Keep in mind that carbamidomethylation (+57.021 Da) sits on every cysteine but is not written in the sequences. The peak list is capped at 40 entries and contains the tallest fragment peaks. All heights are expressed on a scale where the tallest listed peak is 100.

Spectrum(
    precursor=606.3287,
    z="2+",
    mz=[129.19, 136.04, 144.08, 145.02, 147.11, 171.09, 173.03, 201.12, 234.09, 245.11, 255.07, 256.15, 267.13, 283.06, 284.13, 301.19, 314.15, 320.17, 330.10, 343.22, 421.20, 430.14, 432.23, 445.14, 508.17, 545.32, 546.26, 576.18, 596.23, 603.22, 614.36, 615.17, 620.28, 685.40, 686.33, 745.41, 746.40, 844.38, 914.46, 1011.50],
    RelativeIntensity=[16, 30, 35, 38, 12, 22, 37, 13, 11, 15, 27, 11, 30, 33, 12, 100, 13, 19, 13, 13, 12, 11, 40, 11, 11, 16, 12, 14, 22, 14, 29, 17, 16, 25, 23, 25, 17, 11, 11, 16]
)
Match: TAFFSILMPGK
Match probability: 0.99
PTMs: none | Formula: C58H90N12O14S | Precursor error: +0.7 ppm | Backbone bonds with an ion: 7 of 10 | Protein match: Aspartyl/Asparaginyl beta-hydroxylase (Tery_1078, Q116X7) | Residues: 131-141 | Organism: Trichodesmium erythraeum | Order not shown by the fragments: T1-A2, S5-I6, P9-G10
Peak annotations: 129.19 is y1-H2O+ | 145.02 is a2+ | 147.11 is y1+ | 173.03 is b2+ | 301.19 is y3+ | 320.17 is b3+ | 432.23 is y4+ | 545.32 is y5+ | 745.41 is y7+

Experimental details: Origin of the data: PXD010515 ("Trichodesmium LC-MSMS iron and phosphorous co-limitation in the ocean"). Species: Trichodesmium erythraeum IMS101. Experimental condition: strain: IMS101. Protease used: trypsin. The peptides were measured on Orbitrap Fusion. Low-resolution MS/MS; allow 0.5 m/z on fragment masses.